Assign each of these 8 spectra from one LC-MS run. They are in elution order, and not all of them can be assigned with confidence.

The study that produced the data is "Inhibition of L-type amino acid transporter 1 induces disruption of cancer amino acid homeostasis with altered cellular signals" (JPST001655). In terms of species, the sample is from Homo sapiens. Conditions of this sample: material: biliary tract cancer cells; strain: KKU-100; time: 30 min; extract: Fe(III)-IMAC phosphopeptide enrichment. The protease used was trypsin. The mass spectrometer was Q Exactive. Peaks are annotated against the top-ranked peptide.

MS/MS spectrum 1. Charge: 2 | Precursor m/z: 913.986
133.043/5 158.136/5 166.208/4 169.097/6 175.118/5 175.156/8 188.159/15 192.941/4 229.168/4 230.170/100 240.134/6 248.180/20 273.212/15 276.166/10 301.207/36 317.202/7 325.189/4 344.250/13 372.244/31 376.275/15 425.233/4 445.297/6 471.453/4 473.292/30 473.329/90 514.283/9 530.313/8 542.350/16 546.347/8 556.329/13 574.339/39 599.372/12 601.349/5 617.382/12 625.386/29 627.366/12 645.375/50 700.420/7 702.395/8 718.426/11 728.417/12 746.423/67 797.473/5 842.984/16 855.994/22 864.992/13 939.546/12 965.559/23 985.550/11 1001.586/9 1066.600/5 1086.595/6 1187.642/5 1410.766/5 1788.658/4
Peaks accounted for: 169.097 -> PA internal | 230.170 -> tag ion | 240.134 -> PAA internal | 273.212 -> a1+ | 301.207 -> b1+ | 344.250 -> a2+ | 372.244 -> b2+ | 376.275 -> y1+ | 445.297 -> a3+ | 473.292 -> b3+ | 473.329 -> y2+ | 542.350 -> y3-H3PO4+ | 546.347 -> a4+ | 556.329 -> b4-H2O+ | 574.339 -> b4+ | 617.382 -> a5+ | 627.366 -> b5-H2O+ | 645.375 -> b5+ | 718.426 -> a6+ | 728.417 -> b6-H2O+ | 746.423 -> b6+ | 864.992 -> prec-H3PO4++ | 985.550 -> b9+ | 1086.595 -> b10+ | 1187.642 -> b11+
Proposed peptide: [+229.1629]-AATTATPAATTS[+79.9663]PK[+229.1629], 99%

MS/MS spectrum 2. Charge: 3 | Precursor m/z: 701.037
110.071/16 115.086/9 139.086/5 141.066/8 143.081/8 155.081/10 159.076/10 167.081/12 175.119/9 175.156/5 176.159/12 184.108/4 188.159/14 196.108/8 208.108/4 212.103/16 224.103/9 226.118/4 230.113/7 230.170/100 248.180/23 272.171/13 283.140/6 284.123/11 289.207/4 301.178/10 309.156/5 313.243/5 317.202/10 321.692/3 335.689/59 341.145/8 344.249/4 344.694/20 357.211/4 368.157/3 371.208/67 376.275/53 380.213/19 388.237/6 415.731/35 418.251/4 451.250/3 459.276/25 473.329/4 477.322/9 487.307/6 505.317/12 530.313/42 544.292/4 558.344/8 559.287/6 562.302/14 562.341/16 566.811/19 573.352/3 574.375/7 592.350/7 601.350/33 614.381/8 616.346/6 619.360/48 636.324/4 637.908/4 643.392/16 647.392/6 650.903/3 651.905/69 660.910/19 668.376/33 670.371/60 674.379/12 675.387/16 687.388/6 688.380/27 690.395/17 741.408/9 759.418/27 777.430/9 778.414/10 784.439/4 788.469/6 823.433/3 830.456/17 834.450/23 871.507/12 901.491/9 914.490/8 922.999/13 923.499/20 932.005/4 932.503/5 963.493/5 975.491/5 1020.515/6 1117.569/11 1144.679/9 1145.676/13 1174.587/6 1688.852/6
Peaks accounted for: 230.170 -> tag ion | 289.207 -> a1+ | 317.202 -> b1+ | 376.275 -> y1+ | 418.251 -> b2+ | 487.307 -> y2-H2O+ | 505.317 -> y2+ | 544.292 -> b4-H2O+ | 562.302 -> b4+ | 566.811 -> y8++ | 592.350 -> y3+ | 647.392 -> a5+ | 668.376 -> prec-H3PO4+++ | 675.387 -> b5+ | 778.414 -> y5+ | 788.469 -> b6+ | 871.507 -> b7-H3PO4+
Proposed peptide: [+229.1629]-STGSLLT[+79.9663]PTRGESEK[+229.1629], 90%

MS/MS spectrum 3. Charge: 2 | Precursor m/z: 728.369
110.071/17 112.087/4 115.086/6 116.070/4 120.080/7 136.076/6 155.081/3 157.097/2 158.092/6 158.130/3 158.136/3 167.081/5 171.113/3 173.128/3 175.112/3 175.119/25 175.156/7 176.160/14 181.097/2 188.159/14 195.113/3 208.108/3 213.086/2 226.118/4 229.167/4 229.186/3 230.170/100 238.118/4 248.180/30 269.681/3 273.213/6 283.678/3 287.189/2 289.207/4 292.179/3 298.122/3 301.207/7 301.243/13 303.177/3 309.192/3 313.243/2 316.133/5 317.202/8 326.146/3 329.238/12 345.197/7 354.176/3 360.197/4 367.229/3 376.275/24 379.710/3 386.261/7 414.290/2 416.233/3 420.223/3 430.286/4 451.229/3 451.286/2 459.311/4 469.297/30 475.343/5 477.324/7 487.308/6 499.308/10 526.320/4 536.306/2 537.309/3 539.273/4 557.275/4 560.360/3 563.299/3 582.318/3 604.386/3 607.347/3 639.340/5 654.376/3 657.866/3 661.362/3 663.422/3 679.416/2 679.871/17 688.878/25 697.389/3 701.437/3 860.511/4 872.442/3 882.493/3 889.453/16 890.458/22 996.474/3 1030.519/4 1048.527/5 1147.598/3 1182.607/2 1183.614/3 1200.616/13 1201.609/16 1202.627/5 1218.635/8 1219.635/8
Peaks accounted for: 112.087 -> imm. R-NH3 | 158.092 -> y1-NH3+ | 175.119 -> y1+ | 230.170 -> tag ion | 301.243 -> a1+ | 303.177 -> y2+ | 329.238 -> b1+ | 360.197 -> y3+ | 386.261 -> b2+ | 469.297 -> b3-H3PO4+ | 661.362 -> y6+ | 697.389 -> b5-H3PO4+ | 889.453 -> y8+
Proposed peptide: [+229.1629]-VGT[+79.9663]PMSLTGQR, 99%

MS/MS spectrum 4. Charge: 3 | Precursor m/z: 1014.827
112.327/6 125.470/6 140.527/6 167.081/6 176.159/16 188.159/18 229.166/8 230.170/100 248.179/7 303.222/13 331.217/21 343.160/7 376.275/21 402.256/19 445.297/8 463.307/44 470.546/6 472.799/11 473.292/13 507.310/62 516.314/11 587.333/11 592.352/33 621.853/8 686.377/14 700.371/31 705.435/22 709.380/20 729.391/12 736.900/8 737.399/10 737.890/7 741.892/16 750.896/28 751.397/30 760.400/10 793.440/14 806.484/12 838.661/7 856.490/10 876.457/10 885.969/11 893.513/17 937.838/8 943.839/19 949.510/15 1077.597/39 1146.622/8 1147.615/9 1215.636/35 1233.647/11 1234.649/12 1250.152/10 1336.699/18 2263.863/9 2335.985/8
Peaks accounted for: 230.170 -> tag ion | 303.222 -> a1+ | 331.217 -> b1+ | 376.275 -> y1+ | 402.256 -> b2+ | 445.297 -> a3+ | 463.307 -> y2+ | 472.799 -> b5++ | 473.292 -> b3+ | 507.310 -> b6-H3PO4++ | 587.333 -> b4+ | 592.352 -> y3+ | 700.371 -> b9-H3PO4++ | 705.435 -> y4+ | 750.896 -> b10-H3PO4++ | 751.397 -> b10-H3PO4++ 13C | 806.484 -> y5+ | 893.513 -> y6+ | 1077.597 -> y8+ | 1146.622 -> y9-H3PO4+ | 1233.647 -> y10-H3PO4+ | 1234.649 -> y10-H3PO4+ 13C
Proposed peptide: [+229.1629]-TAANK[+229.1629]S[+79.9663]PC[+57.0215]ETISS[+79.9663]PSSTLESK[+229.1629], 85%; alternatively [+229.1629]-TAANK[+229.1629]SPC[+57.0215]ET[+79.9663]ISS[+79.9663]PSSTLESK[+229.1629], 5%
Positional isomers that this scan does not fully resolve.

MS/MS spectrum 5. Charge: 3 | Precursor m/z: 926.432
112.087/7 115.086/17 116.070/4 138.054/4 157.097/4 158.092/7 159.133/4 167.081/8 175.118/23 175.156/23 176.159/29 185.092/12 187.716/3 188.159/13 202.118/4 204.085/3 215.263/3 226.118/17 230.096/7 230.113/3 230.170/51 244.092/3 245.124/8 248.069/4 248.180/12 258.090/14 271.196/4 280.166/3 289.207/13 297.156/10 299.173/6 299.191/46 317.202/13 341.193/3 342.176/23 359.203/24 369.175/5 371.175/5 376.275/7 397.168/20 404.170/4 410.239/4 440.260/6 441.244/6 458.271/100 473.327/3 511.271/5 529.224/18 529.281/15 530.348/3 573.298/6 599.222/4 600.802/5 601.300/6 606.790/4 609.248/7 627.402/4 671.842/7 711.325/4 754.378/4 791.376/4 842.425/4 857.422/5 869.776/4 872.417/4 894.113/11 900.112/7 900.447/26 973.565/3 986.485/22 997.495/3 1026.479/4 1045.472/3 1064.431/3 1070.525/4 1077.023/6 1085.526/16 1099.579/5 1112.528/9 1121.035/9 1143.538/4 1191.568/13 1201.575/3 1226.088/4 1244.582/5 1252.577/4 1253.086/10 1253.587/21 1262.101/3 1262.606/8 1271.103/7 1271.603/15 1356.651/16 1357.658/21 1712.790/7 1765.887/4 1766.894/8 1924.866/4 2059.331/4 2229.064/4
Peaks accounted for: 112.087 -> imm. R-NH3 | 158.092 -> y1-NH3+ | 175.118 -> y1+ | 230.170 -> tag ion | 245.124 -> y2-NH3+ | 297.156 -> PQA internal | 341.193 -> y3-H2O+ | 342.176 -> y3-NH3+ | 359.203 -> y3+ | 369.175 -> a1+ | 371.175 -> LPC[+57.0215] internal | 397.168 -> b1+ | 404.170 -> SC[+57.0215]R internal | 410.239 -> PQAL internal | 440.260 -> y4-H2O+ | 441.244 -> y4-NH3+ | 458.271 -> y4+ | 511.271 -> b3-H3PO4+ | 529.224 -> PSTQD internal | 573.298 -> y5+ | 609.248 -> b3+ | 711.325 -> b10++ | 872.417 -> y8-NH3+ | 986.485 -> y9+ | 1099.579 -> y10+ | 1356.651 -> y12+ | 1357.658 -> y12+ 13C | 1765.887 -> y16+
Proposed peptide: [+229.1629]-S[+79.9663]PDSC[+57.0215]RPQALPC[+57.0215]LPSTQDVPSR, 85%

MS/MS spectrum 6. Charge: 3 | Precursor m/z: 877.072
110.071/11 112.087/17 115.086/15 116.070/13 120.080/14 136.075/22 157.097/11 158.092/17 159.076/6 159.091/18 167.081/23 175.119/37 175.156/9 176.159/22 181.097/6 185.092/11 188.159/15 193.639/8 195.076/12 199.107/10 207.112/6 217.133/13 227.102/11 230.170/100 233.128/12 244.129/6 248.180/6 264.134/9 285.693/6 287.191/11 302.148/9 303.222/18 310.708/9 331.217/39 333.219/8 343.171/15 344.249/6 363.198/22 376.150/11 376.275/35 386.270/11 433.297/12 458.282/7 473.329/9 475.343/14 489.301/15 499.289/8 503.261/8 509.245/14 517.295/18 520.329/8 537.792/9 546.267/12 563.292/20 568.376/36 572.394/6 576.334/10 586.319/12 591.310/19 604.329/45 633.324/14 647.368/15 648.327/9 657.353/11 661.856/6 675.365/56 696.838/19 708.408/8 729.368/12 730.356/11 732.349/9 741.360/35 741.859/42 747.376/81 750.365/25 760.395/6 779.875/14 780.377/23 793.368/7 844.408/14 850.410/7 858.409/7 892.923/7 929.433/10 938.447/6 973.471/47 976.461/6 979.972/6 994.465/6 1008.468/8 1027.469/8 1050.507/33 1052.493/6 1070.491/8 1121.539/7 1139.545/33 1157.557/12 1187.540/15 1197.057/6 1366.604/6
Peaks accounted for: 112.087 -> imm. R-NH3 | 120.080 -> imm. F | 136.075 -> imm. Y | 157.097 -> PS-CO internal | 158.092 -> y1-NH3+ | 159.076 -> SA internal | 159.091 -> imm. W | 167.081 -> PS-H2O internal | 175.119 -> y1+ | 185.092 -> PS internal | 199.107 -> PE-CO internal | 227.102 -> PE internal | 230.170 -> tag ion | 302.148 -> y3-NH3+ | 303.222 -> a1+ | 331.217 -> b1+ | 343.171 -> GER internal | 376.150 -> PYD internal | 489.301 -> a2+ | 499.289 -> b2-H2O+ | 517.295 -> b2+ | 546.267 -> y5-NH3+ | 563.292 -> y5+ | 576.334 -> a3+ | 586.319 -> b3-H2O+ | 604.329 -> b3+ | 647.368 -> a4+ | 648.327 -> y12-H3PO4++ | 657.353 -> b4-H2O+ | 675.365 -> b4+ | 696.838 -> b10++ | 729.368 -> y7-H2O+ | 730.356 -> y7-NH3+ | 741.360 -> y14-H3PO4++ | 741.859 -> y14-H3PO4++ 13C | 747.376 -> y7+ | 779.875 -> b12-H3PO4++ | 780.377 -> b12-H3PO4++ 13C | 844.408 -> prec-H3PO4+++ | 858.409 -> y8-H2O+ | 892.923 -> b14-H3PO4++ | 973.471 -> y9+ | 1050.507 -> b7+ | 1139.545 -> y11-H3PO4+
Proposed peptide: [+229.1629]-TWSAPYDGERPS[+79.9663]PEPSPFGSR, 99%

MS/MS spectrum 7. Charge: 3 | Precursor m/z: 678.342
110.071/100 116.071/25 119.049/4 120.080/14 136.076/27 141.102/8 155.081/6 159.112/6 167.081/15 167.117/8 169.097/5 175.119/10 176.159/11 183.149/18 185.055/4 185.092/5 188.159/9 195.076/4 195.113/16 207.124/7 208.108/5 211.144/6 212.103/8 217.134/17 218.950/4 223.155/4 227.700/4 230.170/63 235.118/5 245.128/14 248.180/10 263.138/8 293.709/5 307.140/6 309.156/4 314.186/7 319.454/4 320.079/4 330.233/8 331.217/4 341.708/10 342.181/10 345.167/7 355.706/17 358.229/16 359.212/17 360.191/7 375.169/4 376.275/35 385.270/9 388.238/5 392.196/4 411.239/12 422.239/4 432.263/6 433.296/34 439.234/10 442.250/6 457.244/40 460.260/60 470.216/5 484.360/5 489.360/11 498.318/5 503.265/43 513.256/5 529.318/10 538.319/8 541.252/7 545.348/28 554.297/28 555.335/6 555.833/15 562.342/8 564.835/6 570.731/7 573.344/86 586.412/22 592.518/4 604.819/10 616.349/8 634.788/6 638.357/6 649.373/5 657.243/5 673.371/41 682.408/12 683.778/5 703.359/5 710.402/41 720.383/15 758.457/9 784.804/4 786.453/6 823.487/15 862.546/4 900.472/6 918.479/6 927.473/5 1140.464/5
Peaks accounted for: 110.071 -> imm. H | 116.071 -> y1+ | 120.080 -> imm. F | 230.170 -> tag ion | 245.128 -> y2-H2O+ | 263.138 -> y2+ | 331.217 -> a1+ | 342.181 -> y3-H2O+ | 355.706 -> b4++ | 359.212 -> b1+ | 360.191 -> y3+ | 432.263 -> a2+ | 439.234 -> y4-H2O+ | 442.250 -> b2-H2O+ | 457.244 -> y4+ | 460.260 -> b2+ | 545.348 -> a3+ | 554.297 -> y5+ | 555.335 -> b3-H2O+ | 573.344 -> b3+ | 657.243 -> PASS[+79.9663]PH internal | 682.408 -> a4+ | 710.402 -> b4+ | 823.487 -> b5+
Proposed peptide: [+229.1629]-ETIHLPASS[+79.9663]PHPPPFP, 75%; alternatively [+229.1629]-ETIHLPAS[+79.9663]SPHPPPFP, 25%
Positional isomers that this scan does not fully resolve.

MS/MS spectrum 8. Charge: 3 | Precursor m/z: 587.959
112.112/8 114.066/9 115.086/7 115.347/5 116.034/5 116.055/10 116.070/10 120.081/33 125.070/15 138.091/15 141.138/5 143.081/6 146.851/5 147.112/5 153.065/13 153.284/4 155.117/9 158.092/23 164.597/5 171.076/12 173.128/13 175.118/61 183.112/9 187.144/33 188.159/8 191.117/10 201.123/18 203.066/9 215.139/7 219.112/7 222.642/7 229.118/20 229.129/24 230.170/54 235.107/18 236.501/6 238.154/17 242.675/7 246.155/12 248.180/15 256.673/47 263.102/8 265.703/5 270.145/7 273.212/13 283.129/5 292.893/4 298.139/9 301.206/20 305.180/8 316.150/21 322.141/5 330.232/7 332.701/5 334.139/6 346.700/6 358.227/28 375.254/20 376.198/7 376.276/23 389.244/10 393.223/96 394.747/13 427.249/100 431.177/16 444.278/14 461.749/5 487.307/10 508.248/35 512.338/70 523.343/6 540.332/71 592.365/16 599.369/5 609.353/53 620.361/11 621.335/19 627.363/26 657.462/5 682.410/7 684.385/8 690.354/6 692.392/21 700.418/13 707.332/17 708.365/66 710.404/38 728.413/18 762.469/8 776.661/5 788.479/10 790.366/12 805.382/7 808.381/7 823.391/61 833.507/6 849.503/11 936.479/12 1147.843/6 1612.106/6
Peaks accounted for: 120.081 -> imm. F | 158.092 -> y1-NH3+ | 173.128 -> IS-CO internal | 175.118 -> y1+ | 183.112 -> IS-H2O internal | 187.144 -> TL-CO internal | 191.117 -> FA-CO internal | 201.123 -> IS internal | 203.066 -> DS internal | 215.139 -> TL internal | 219.112 -> FA internal | 229.118 -> LD internal | 229.129 -> y2-NH3+ | 230.170 -> tag ion | 235.107 -> DF-CO internal | 246.155 -> y2+ | 263.102 -> DF internal | 273.212 -> a1+ | 298.139 -> LDS-H2O internal | 301.206 -> b1+ | 316.150 -> LDS internal | 330.232 -> a2+ | 334.139 -> DFA internal | 358.227 -> b2+ | 376.198 -> y3-NH3+ | 393.223 -> y3+ | 427.249 -> b3-H3PO4+ | 431.177 -> DSLD internal | 508.248 -> y4+ | 540.332 -> b4-H3PO4+ | 621.335 -> y5+ | 627.363 -> b5-H3PO4+ | 690.354 -> y6-H2O+ | 707.332 -> b5-H2O+ | 708.365 -> y6+ | 728.413 -> b6-H3PO4+ | 805.382 -> y7-H2O+ | 808.381 -> b6-H2O+ | 823.391 -> y7+ | 936.479 -> y8+
Proposed peptide: [+229.1629]-AGS[+79.9663]ISTLDSLDFAR, 99%